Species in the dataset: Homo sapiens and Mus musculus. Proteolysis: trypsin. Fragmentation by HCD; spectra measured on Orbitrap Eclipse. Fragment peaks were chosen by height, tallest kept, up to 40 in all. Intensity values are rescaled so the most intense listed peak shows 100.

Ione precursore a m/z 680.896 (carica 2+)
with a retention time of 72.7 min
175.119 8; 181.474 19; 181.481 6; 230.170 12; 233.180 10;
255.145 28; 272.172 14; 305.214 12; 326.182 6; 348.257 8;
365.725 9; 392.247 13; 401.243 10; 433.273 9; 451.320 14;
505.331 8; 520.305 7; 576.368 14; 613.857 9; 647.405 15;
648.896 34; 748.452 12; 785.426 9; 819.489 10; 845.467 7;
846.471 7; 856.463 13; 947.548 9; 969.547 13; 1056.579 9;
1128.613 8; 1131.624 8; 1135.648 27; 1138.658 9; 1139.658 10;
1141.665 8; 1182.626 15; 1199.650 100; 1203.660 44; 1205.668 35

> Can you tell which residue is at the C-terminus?
That is arginine (R).

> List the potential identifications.
(tmtpro)-SLAATAQAAPR (0.99)

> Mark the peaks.
y1 = 175.119, y2 = 272.172, y8 = 785.426, y9 = 856.463, y10 = 969.547, b1 = 392.247, b2 = 505.331, b3 = 576.368, b4 = 647.405, b5 = 748.452, b6 = 819.489, b7 = 947.548, y2-NH3 = 255.145, y3-NH3 = 326.182, tag ion = 305.214

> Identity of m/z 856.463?
mz=856.463; ion=y9; description=the last 9 residues (AATAQAAPR), charge 1+

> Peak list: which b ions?
b1, b2, b3, b4, b5, b6 and b7.

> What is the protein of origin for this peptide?
KH domain-containing RNA-binding protein QKI (QKI, Q96PU8, Homo sapiens), residues 217 to 227 (shared; other genes: 1).